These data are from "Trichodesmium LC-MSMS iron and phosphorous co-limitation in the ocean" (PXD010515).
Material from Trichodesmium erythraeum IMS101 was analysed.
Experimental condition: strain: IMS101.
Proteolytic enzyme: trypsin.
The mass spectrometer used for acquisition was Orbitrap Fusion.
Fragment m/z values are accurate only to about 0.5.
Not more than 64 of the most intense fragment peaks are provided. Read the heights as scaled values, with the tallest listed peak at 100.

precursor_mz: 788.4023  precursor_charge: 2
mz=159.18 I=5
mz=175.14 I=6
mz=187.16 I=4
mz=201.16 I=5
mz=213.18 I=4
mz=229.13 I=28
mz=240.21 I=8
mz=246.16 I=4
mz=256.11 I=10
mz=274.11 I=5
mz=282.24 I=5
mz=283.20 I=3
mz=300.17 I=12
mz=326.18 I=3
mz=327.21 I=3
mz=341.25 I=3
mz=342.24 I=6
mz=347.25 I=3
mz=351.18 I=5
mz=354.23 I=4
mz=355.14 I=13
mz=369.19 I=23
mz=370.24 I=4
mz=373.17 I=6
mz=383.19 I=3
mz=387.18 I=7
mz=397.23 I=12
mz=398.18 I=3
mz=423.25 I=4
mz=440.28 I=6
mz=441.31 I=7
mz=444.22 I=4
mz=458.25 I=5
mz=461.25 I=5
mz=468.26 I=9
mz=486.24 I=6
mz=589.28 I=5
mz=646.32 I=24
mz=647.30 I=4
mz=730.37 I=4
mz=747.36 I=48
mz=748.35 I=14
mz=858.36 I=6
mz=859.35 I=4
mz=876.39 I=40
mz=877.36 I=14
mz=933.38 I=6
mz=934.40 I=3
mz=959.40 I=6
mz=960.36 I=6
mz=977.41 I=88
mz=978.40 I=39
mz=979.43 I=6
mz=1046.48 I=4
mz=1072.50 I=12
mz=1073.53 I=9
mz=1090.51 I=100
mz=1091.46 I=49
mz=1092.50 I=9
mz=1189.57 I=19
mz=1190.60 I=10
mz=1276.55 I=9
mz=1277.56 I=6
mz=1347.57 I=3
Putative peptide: LDASVLTETGQNTAR
Certainty: 99%
Calculated monoisotopic mass: 1574.7900 Da; Error: +0.0 ppm; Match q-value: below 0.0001; Precursor neutral mass: 1574.790 Da; Order taken from the database: L1-D2
Fragment ions:
  175.14 y1
  246.16 y2
  347.25 y3
  461.25 y4
  589.28 y5
  646.32 y6
  747.36 y7
  876.39 y8
  977.41 y9
  1090.51 y10
  1189.57 y11
  1276.55 y12
  1347.57 y13
  229.13 b2
  300.17 b3
  387.18 b4
  486.24 b5
  444.22 y4-17
  730.37 y7-17
  858.36 y8-18
  959.40 y9-18
  960.36 y9-17
  1072.50 y10-18
  282.24 b3-18
  369.19 b4-18
  468.26 b5-18
  201.16 a2
  458.25 a5
  370.24 b4-18 isotope
  647.30 y6 isotope
  748.35 y7 isotope
  877.36 y8 isotope
  978.40 y9 isotope
  1091.46 y10 isotope
  1190.60 y11 isotope
  1277.56 y12 isotope